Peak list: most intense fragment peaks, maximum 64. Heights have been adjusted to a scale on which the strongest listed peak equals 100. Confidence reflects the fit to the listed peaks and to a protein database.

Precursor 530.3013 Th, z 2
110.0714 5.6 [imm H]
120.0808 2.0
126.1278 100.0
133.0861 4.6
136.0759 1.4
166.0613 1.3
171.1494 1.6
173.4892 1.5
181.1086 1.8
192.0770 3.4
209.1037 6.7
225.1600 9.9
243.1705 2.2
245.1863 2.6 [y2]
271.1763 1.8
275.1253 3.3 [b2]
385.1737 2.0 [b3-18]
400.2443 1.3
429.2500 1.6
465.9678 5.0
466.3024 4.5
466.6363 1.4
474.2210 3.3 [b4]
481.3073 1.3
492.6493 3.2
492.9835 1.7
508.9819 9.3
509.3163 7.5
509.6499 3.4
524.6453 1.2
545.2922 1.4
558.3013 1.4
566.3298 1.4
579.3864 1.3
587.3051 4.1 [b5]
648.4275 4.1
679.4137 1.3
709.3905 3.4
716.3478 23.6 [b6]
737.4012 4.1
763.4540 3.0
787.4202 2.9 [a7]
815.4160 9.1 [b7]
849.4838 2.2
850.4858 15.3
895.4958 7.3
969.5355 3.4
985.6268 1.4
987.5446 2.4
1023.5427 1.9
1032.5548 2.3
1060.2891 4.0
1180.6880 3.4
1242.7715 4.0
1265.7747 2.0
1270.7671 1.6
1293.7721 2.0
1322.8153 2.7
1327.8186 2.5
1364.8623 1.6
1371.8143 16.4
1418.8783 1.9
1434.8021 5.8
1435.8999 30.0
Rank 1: HHQALEVLL (prob. 90%)
Modifications: none
Monoisotopic mass: 1058.5873 Da
Explained intensity: 15%
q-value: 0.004
Precursor neutral mass: 1058.588 Da

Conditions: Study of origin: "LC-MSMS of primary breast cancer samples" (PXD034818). The sample comes from Homo sapiens. No digest: the peptides were measured without adding a protease. Measured on Orbitrap Fusion.